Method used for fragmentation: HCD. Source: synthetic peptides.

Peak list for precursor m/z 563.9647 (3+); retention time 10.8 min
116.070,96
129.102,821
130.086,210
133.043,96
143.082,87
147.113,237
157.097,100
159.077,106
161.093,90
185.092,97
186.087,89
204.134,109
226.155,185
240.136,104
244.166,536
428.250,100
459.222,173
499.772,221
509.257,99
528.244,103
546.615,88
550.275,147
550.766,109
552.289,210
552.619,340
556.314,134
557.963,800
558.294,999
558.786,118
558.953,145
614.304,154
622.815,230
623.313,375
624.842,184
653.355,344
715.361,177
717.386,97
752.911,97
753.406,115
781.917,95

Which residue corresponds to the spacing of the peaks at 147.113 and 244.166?
The gap is 97.053, which matches proline (P), residue mass 97.053.

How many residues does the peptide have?
16 amino acid residues.

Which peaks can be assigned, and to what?
ion	m/z
y1	147.113
y2	244.166
y4	428.250
y5	556.314
y11²⁺	624.842
y12²⁺	653.355
y13²⁺	717.386
y14²⁺	752.911
b2	186.087
y1-H2O	129.102
y1-NH3	130.086
y2-H2O	226.155
y3-H2O²⁺	157.097
b9-NH3²⁺	459.222
b11-H2O²⁺	558.786
b12-H2O²⁺	622.815
b12-NH3²⁺	623.313
prec-H2O³⁺	557.963
prec-NH3³⁺	558.294
internal-PS	185.092
y14²⁺ M+1	753.406

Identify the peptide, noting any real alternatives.
QGAQGHRAQVTQPSPK, 99%

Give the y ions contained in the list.
y1, y2, y4, y5, y11, y12, y13 and y14.